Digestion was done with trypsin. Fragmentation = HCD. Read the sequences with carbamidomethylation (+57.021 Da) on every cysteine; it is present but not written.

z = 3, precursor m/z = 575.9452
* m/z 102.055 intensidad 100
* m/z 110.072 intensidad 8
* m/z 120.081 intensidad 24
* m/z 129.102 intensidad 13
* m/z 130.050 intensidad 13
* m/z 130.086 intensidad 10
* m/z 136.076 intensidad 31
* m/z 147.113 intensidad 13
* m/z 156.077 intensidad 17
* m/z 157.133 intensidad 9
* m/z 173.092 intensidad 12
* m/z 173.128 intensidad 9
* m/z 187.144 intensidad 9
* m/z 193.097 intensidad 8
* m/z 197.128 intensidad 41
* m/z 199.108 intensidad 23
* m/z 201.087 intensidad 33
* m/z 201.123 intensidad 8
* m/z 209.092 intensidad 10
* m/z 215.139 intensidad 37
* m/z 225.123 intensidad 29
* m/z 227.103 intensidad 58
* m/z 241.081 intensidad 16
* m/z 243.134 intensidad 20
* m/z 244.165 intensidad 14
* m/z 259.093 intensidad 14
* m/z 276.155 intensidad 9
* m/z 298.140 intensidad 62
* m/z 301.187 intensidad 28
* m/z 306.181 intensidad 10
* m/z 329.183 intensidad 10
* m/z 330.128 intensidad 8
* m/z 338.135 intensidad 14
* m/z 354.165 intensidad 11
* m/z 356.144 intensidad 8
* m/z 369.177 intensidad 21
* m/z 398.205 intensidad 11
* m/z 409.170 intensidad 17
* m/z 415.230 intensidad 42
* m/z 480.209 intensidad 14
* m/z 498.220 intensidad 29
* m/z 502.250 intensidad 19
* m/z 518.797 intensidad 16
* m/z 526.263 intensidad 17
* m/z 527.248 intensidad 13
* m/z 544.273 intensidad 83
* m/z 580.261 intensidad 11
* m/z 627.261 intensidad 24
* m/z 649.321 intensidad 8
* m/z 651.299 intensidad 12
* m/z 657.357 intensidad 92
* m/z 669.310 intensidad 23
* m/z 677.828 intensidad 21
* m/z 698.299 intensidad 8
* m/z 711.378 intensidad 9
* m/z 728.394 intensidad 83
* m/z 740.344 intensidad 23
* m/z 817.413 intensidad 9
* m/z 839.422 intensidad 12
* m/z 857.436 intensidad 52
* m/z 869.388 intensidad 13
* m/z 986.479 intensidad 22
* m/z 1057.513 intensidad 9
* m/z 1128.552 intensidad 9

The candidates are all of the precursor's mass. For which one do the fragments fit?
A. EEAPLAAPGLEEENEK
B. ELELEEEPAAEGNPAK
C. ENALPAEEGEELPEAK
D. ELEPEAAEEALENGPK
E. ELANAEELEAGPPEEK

Final answer: D, ELEPEAAEEALENGPK. The number of matched b and y ions is 4 for A, 3 for B, 1 for C, 17 for D and 4 for E.

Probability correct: 0.99
Identified fragments: a1 102.06 | y1-H2O 129.10 | y1-NH3 130.09 | y1 147.11 | EA-CO internal 173.09 | EP-CO internal 199.11 | EA internal 201.09 | EP-H2O internal 209.09 | a2 215.14 | b2-H2O 225.12 | EP internal 227.10 | EE-H2O internal 241.08 | b2 243.13 | y2 244.17 | EE internal 259.09 | PEA internal 298.14 | y3 301.19 | y6^2 329.18 | AEE internal 330.13 | EPE-H2O internal 338.14 | b3-H2O 354.17 | EPE internal 356.14 | PEAA internal 369.18 | y4-NH3 398.21 | y4 415.23 | PEAAE internal 498.22 | y5-H2O 526.26 | y5-NH3 527.25 | y5 544.27 | b5-H2O 580.26 | PEAAEE internal 627.26 | b6-H2O 651.30 | y6 657.36 | b6 669.31 | y13^2 677.83 | y7 728.39 | b7 740.34 | y8-H2O 839.42 | y8 857.44 | b8 869.39 | y9 986.48 | y10 1057.51 | y11 1128.55